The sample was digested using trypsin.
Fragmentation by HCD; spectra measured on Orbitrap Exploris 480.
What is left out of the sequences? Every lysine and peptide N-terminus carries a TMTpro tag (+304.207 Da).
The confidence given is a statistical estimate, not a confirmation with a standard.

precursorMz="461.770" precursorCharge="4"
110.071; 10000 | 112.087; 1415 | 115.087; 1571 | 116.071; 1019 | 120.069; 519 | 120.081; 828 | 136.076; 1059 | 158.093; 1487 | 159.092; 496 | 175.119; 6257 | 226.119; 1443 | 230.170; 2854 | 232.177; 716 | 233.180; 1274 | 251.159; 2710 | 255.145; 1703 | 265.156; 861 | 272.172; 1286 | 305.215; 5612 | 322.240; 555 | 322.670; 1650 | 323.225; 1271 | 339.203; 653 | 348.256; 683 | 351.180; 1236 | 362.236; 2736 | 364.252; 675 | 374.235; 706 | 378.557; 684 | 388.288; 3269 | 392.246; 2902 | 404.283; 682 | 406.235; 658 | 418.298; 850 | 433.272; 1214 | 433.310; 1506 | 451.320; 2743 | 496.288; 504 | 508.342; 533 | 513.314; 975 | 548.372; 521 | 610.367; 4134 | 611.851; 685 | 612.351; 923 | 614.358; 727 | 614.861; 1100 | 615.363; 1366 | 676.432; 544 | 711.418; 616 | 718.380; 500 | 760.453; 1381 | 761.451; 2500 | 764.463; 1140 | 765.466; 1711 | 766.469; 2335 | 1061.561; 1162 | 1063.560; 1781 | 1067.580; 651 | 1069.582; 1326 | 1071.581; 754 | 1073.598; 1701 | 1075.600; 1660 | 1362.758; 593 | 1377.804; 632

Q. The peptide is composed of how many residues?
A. 11 residues in total.

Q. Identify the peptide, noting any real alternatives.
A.
1. SHDGKTPQLPR	99%

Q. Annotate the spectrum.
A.
mz,ion
110.07,Imm-H
112.09,Imm-R-NH3
158.09,y(1)-NH3
175.12,y(1)
255.15,y(2)-NH3
265.16,b(2)++
272.17,y(2)
305.22,whole tag
322.67,b(3)++
339.20,internal-PQL
351.18,b(4)++
364.25,a(1)
378.56,b(5)+++
392.25,b(1)
496.29,y(4)-NH3
513.31,y(4)
610.37,y(5)
615.36,parent+++
711.42,y(6)